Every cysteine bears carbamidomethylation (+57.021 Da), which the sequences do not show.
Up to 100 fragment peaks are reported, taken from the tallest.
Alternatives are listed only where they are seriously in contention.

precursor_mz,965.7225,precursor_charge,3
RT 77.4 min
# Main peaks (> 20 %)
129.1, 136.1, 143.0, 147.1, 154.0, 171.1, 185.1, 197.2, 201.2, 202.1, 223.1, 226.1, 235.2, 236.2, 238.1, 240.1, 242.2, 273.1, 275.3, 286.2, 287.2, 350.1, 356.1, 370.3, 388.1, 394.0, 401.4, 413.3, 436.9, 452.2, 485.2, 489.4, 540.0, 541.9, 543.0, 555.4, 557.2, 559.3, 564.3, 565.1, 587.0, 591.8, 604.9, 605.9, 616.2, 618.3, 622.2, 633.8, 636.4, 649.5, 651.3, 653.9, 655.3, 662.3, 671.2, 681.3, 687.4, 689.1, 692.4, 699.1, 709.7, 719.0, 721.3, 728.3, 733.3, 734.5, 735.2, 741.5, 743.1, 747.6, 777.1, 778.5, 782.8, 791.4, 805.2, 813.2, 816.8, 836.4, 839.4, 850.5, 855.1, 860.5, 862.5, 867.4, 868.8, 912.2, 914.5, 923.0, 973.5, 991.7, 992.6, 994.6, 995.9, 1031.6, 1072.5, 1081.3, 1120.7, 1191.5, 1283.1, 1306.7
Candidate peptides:
  SM[Oxidation]DSNAIAEEQDS[Phospho]DDAEEEDETLKK (prob. 99%)
Calculated mass: 2894.1172 Da; Mass error: +9.8 ppm; Bond coverage: 16 of 24; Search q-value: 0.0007; Source protein: Serine/threonine-protein kinase ATG1 (ATG1, P53104); Residues: 635-659; Protein's organism: Saccharomyces cerevisiae
Fragment assignments: y1-H2O+ (129.1), y1+ (147.1), b2+ (235.2), y2+ (275.3), b3+ (350.1), y3-H2O+ (370.3), y3+ (388.1), y4+ (489.4), y5+ (618.3), b6+ (622.2), y18+++ (721.3), y6+ (733.3), b7+ (735.2), y20+++ (782.8), b16-H3PO4++ (839.4), y7+ (862.5), y8-H2O+ (973.5), y8+ (991.7), y18++ (1081.3), y9+ (1120.7), y10+ (1191.5), y11+ (1306.7)

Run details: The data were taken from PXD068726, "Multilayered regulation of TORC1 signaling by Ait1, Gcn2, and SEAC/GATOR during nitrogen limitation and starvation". Sample from Saccharomyces cerevisiae. Protein cleavage by trypsin. Instrument for these spectra: Orbitrap Fusion Lumos. Fragment masses are of low resolution, good to about 0.5 m/z.